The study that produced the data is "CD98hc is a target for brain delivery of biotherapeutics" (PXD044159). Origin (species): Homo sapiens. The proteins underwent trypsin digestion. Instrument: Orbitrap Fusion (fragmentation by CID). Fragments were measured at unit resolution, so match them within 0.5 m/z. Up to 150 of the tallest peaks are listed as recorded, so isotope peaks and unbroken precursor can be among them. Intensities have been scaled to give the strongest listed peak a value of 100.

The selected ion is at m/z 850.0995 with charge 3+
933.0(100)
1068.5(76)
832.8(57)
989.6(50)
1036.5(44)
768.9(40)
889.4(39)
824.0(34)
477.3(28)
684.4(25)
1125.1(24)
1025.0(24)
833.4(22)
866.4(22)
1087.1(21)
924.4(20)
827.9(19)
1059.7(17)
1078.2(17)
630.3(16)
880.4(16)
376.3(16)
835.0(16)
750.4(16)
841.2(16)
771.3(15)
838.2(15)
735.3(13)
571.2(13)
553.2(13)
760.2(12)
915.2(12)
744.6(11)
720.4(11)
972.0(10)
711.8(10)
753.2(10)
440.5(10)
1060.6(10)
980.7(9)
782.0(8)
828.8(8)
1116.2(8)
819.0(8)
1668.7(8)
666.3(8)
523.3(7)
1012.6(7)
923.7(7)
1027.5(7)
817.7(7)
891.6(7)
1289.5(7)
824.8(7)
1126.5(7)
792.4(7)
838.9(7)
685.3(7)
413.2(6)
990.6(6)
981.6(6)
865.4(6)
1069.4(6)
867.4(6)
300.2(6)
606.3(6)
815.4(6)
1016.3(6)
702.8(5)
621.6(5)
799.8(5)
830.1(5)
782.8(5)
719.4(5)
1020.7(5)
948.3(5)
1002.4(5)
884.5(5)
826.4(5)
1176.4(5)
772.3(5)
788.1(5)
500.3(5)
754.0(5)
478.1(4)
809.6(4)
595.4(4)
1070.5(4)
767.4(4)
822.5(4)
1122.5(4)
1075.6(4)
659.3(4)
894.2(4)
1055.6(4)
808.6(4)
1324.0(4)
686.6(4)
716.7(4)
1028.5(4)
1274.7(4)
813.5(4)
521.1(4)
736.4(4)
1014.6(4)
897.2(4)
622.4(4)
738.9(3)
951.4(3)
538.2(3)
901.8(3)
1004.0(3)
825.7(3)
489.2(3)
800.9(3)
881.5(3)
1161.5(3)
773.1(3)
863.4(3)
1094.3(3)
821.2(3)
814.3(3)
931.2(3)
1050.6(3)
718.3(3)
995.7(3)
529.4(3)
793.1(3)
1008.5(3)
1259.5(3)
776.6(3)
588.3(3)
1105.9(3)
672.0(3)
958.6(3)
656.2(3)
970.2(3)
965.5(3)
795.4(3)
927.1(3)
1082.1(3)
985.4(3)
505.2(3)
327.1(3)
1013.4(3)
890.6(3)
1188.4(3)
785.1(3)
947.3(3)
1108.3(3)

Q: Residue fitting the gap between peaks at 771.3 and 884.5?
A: Subtraction gives 113.2, which matches the residue mass of leucine or isoleucine (L/I) (113.1).

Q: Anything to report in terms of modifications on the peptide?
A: Yes, namely carbamidomethylation on C16 and a TMT 6/10/11-plex tag on K20.

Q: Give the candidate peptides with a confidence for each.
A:
* DALLSALSIQNYHLEC[Carbamidomethyl]NETK[TMT6plex], high

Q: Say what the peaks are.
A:
b3	300.2
y1	376.3
b4	413.2
y2	477.3
y2 M+1	478.1
b5	500.3
b6-H2O	553.2
b6	571.2
y3	606.3
y8(2+)	630.3
b7	684.4
b7 M+1	685.3
y9(2+)	711.8
y4	720.4
y17(3+)	750.4
y10(2+)	768.9
b8	771.3
b8 M+1	772.3
y11-H2O(2+)	824.0
y11(2+)	832.8
b15(2+)	835.0
b9-H2O	866.4
b9-H2O M+1	867.4
y5	880.4
y5 M+1	881.5
b9	884.5
y12(2+)	889.4
b16(2+)	915.2
y13-NH3(2+) or y13-H2O(2+)	924.4
y13(2+)	933.0
b17(2+)	972.0
y14-H2O(2+)	980.7
y14(2+)	989.6
b10	1012.6
b10 M+1	1013.4
y15(2+)	1025.0
b18(2+)	1036.5
y16-H2O(2+)	1059.7
y16(2+)	1068.5
b19-H2O(2+)	1078.2
b19(2+)	1087.1
y17-H2O(2+)	1116.2
y7	1122.5
y17(2+)	1125.1
b11	1126.5
b15	1668.7